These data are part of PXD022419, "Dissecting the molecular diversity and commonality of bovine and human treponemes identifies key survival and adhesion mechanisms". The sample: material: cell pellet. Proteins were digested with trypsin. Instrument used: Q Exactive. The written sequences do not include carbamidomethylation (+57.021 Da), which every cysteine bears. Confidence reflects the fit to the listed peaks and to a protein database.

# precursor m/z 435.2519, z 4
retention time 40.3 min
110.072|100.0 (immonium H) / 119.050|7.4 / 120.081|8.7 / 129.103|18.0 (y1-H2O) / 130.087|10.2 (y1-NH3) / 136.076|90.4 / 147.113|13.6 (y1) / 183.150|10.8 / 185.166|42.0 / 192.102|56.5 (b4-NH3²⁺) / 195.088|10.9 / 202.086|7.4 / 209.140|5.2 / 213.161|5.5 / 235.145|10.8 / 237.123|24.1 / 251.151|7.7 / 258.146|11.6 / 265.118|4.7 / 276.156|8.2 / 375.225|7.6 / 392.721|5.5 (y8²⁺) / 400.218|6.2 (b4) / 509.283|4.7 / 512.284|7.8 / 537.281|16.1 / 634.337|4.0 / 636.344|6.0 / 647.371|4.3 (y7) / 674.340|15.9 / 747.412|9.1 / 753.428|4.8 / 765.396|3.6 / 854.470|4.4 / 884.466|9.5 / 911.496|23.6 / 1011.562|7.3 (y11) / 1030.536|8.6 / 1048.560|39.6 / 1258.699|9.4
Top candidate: GDKVITIGGIHGVVSSAK
Match probability: 90%
Modifications: none
Molecular formula: C76H132N22O24
Monoisotopic mass: 1736.9785 Da
Intensity explained: 34%
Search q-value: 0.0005
From protein: Sec translocon accessory complex subunit YajC (yajC, A0A0B7GY68)
Neutral mass: 1736.978 Da
Order not shown by the fragments: G1-V4, I5-I7, G8-I10, G12-A17
Probably co-isolated: IVYTPLHGTGALHVEK, 4+, precursor 434.50. Ions: b2 213.161, y2 276.156, y3 375.225, y4 512.284, y7 753.428, y8 854.470, y9 911.496, y10 1048.560, y12 1258.699